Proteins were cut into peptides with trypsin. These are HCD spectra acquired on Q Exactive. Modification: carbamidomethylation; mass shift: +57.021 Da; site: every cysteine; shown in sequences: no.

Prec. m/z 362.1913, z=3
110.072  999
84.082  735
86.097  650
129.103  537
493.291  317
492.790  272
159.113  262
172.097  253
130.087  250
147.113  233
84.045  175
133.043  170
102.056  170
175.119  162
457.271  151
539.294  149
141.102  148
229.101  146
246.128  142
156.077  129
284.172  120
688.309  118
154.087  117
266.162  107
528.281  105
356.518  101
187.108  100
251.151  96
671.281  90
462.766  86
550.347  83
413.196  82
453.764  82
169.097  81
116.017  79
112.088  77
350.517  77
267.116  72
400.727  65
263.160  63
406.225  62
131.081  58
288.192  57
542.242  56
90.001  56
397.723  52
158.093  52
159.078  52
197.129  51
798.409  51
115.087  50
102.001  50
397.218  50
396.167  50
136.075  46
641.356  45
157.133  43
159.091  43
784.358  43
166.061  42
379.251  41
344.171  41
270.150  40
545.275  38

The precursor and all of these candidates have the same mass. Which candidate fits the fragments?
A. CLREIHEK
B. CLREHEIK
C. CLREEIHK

Choice C (CLREEIHK). Matched b and y ions per candidate: 3 for A, 3 for B and 5 for C.

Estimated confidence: 99%
Fragment assignments: 147.113 y1, 284.172 y2, 406.225 y6^2+, 462.766 y7^2+, 688.309 b5, 129.103 y1-H2O, 130.087 y1-NH3, 266.162 y2-H2O, 397.218 y6-H2O^2+, 453.764 y7-H2O^2+, 413.196 b3-NH3, 542.242 b4-NH3, 671.281 b5-NH3, 133.043 a1, 246.128 a2, 356.518 prec-NH3^3+, 528.281 LREE internal, 84.045 E-H2O immonium, 84.082 K-NH3 immonium, 86.097 L/I immonium, 102.056 E immonium, 110.072 H immonium, 112.088 R-NH3 immonium